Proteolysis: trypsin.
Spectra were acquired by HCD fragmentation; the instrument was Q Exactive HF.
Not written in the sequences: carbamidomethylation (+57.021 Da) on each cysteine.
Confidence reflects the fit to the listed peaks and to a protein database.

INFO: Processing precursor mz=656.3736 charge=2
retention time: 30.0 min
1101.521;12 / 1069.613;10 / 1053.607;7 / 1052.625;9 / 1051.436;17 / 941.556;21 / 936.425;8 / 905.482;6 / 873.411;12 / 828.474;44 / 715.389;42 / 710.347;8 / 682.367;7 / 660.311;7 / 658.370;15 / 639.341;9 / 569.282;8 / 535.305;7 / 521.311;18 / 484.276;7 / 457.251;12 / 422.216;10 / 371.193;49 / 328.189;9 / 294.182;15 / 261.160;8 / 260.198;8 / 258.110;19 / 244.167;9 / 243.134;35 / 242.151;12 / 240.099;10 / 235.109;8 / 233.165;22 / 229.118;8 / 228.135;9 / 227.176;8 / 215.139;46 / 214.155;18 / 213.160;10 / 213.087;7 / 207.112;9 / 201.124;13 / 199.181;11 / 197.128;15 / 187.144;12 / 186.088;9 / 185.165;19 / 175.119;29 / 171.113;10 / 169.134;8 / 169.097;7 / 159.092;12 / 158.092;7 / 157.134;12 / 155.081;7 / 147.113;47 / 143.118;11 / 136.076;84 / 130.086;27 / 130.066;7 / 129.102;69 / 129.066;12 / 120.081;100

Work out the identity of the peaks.
120.081 imm(F) | 129.102 y1-H2O | 371.193 b3 | 147.113 y1 | 215.139 a2 | 828.474 y8 | 715.389 y7 | 243.134 b2 | 130.086 y1-NH3 | 233.165 int(LF-CO) | 941.556 y9 | 258.110 int(EQ) | 521.311 y5 | 214.155 int(QI-CO) | 294.182 y2 | 658.370 y6 | 242.151 int(QI) | 143.118 int(LG-CO) | 199.181 int(IL-CO) | 171.113 int(LG) | 1069.613 y10 | 240.099 int(EQ-H2O) | 228.135 int(GGL) | 261.160 int(LF) | 227.176 int(IL) | 535.305 y10 2+ | 484.276 b4 | 905.482 b9

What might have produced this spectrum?
IEQILGHGGLFK, probability 0.99

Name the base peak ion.
The peak at m/z 120.081 is imm(F): the immonium ion of phenylalanine.

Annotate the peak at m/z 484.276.
Ion: b4. m/z: 484.276. Corresponds to the first 4 residues (IEQI), charge 1+.

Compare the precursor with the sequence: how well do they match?
The deviation from the calculated m/z of 656.3746 is -1.5 ppm.